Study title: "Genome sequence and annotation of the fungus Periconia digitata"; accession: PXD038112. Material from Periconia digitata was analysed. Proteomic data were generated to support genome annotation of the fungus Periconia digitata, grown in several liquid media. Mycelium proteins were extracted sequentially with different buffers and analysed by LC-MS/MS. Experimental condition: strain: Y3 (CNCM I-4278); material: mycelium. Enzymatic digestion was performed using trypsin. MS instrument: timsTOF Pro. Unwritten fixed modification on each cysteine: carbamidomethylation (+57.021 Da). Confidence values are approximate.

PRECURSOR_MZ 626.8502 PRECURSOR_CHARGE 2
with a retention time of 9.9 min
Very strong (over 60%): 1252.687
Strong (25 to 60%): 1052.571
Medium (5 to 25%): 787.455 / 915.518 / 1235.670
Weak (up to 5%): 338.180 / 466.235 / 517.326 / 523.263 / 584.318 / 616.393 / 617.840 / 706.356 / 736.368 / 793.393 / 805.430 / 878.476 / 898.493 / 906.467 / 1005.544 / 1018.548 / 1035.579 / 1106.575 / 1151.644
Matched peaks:
y(5): 517.326
y(6) +V: 616.393
y(8) +GN: 787.455
y(9) +Q: 915.518
y(10) +H: 1052.571
y(11) +V: 1151.644
b(3) +TVH: 338.180
b(4) +Q: 466.235
b(5) +G: 523.263
b(7) +NV: 736.368
b(8) +G: 793.393
b(9) +L: 906.467
b(10) +V: 1005.544
b(11) +T: 1106.575
y(9)-NH3: 898.493
a(9): 878.476
precursor-H2O²⁺: 617.840
precursor: 1252.687
Putative peptide: TVHQGNVGLVTK
Posterior probability: 99%
PTMs: none
Formula: C54H93N17O17
Calculated mass: 1251.6935 Da
Matched intensity: 93%
Protein: Band 7 domain-containing protein (PDIGIT_LOCUS8537, A0A9W4UGB0)
Location: 155-166
Order not shown by the fragments: none